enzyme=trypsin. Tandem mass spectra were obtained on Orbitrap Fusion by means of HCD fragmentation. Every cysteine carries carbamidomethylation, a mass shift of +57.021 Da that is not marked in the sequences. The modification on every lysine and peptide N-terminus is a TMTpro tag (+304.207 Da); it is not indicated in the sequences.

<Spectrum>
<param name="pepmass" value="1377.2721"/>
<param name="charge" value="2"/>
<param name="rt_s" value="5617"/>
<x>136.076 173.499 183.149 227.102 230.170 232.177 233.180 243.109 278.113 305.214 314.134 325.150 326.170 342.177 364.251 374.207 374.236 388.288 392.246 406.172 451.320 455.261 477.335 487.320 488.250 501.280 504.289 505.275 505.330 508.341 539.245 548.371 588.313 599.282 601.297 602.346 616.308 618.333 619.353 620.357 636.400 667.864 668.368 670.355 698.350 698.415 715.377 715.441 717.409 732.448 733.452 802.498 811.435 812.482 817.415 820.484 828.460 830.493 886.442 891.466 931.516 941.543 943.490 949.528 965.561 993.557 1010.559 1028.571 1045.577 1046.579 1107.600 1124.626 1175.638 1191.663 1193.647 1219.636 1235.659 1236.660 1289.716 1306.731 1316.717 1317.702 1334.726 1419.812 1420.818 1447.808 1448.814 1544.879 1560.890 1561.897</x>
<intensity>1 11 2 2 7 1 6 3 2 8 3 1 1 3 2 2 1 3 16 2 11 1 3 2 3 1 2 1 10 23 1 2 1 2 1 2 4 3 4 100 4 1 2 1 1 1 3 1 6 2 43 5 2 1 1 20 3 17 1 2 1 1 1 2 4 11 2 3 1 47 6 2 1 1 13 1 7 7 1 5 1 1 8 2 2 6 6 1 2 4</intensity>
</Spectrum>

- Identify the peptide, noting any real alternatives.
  {"SLDPLYNQVLLFPESPQGK": "firm, 99%"}

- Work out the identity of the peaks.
  b3 at 620.357, y7 at 1046.579, y4 at 733.452, y2 at 508.341, y5 at 820.484, b5 at 830.493, b1 at 392.246, y8 at 1193.647, b6 at 993.557, y1 at 451.320, b2 at 505.330, tag ion at 305.214, b9 at 1334.726, b8+i at 1236.660, b8 at 1235.659, b10+i at 1448.814, b10 at 1447.808, b4 at 717.409, b7 at 1107.600, y9 at 1306.731, a5 at 802.498, internal PLYNQ at 616.308, b11+i at 1561.897, a6 at 965.561, y3 at 636.400, internal PES at 314.134, internal NQV at 342.177, internal PLYNQV at 715.377, internal PLYN at 488.250, internal NQ at 243.109, y7-18 at 1028.571, a2 at 477.335, internal YN at 278.113, b3-18 at 602.346, y10+i at 1420.818, y10 at 1419.812, a1 at 364.251, b11 at 1560.890, internal YNQ at 406.172, b2-18 at 487.320, internal PE at 227.102, internal PLY at 374.207, y15-17^2 at 1010.559, y6 at 949.528, y8-18 at 1175.638, y9-17 at 1289.716, b5-18 at 812.482, internal NQVL at 455.261, y6-18 at 931.516, imm. Y at 136.076, b9-17 at 1317.702, internal LDP at 326.170, b9-18 at 1316.717, y4-18 at 715.441, internal PESPQ at 539.245